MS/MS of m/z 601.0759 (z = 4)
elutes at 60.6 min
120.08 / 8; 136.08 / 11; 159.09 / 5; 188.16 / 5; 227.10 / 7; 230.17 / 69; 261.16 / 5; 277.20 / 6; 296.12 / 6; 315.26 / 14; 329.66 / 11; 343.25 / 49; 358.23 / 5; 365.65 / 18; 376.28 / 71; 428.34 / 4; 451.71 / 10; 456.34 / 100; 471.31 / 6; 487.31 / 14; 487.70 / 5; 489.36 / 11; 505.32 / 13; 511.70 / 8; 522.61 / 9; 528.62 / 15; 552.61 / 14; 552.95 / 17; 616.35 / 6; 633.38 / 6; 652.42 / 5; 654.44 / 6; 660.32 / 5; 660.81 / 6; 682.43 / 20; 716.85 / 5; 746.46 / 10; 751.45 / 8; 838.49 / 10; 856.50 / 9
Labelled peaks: imm F at 120.08, int. PE at 227.10, cleaved tag at 230.17, int. LF at 261.16, a1 at 315.26, b1 at 343.25, y1 at 376.28, a2 at 428.34, b2 at 456.34, y2-H2O at 487.31, y2 at 505.32, y3-NH3 at 616.35, y3 at 633.38, a4 at 654.44, y8++ at 660.32, y8++ isotope at 660.81, b4 at 682.43, y9++ at 716.85, y4 at 746.46, b5-H2O at 751.45, b6-H2O at 838.49, b6 at 856.50
Peptide call: [+229.1629]-ILPESSILFLC[+57.0215]DLQEK[+229.1629] with a calcium ion in place of two protons (+37.947 Da) (unlocalised)
ID confidence: 0.90
Source protein: Isochorismatase domain-containing protein 2A (Isoc2a, P85094) | Organism: Mus musculus | Measured neutral mass: 2400.274 Da

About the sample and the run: The origin of the sample is Mus musculus. Experimental condition: strain: C57BL/6 background; material: tibialis anterior muscle; health: mixed: healthy and Duchenne muscular dystrophy models; time: 16 weeks of age; multiplexed genotypes: wild type, mdx, mdx52 (3 mice each); fraction: IEF fraction 30. Digestion was done with trypsin. Recorded with HCD fragmentation (instrument: Q Exactive).